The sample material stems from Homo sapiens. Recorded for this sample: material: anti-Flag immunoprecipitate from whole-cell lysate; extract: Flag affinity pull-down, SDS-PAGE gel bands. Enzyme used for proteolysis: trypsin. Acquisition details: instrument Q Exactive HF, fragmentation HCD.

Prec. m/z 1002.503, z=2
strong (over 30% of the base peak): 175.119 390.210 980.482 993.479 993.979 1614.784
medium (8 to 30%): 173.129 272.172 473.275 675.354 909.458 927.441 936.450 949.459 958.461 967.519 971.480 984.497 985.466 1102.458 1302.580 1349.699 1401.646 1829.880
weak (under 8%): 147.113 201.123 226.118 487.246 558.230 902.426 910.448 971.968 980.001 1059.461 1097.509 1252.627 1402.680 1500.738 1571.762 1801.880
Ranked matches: unknown
Precursor neutral mass: 2002.991 Da